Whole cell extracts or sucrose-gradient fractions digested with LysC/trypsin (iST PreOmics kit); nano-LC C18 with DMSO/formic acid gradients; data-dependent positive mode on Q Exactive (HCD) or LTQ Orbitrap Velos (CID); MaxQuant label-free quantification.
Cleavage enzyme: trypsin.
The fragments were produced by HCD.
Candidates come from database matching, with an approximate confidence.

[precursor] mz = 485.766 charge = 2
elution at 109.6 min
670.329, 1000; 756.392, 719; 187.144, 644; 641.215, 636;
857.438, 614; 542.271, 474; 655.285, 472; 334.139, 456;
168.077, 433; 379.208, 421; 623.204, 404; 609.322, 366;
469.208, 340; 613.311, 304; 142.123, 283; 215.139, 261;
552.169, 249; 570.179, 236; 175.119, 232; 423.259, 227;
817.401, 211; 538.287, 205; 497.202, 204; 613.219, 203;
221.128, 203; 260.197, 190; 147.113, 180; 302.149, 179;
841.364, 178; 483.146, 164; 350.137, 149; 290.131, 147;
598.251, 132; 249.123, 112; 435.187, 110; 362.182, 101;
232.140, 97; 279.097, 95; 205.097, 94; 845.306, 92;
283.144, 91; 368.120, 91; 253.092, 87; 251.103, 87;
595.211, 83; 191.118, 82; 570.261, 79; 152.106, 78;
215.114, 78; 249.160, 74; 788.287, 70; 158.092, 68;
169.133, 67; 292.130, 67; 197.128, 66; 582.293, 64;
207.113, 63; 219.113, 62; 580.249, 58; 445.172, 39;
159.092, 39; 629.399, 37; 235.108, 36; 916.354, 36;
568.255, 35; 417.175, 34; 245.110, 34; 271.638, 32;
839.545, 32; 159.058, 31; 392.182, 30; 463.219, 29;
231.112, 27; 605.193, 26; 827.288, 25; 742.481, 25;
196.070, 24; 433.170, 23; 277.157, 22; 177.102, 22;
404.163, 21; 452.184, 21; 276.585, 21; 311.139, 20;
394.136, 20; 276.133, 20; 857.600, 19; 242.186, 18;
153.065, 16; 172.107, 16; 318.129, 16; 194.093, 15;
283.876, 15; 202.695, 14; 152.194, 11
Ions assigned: 147.11 -> y1, 260.20 -> y2, 423.26 -> y3, 538.29 -> y4, 609.32 -> y5, 756.39 -> y6, 857.44 -> y7, 215.14 -> b2, 242.19 -> y2-H2O, 197.13 -> b2-H2O, 187.14 -> a2, 334.14 -> FAD internal, 392.18 -> DYI internal, 435.19 -> TFAD internal, 463.22 -> ADYI internal, 497.20 -> FADY internal
Ranking:
1. ITFADYIK | 0.99
Molecular formula: C47H71N9O13; Calculated monoisotopic mass: 969.5171 Da; Cleavages seen: 7 of 7; Observed mass: 969.517 Da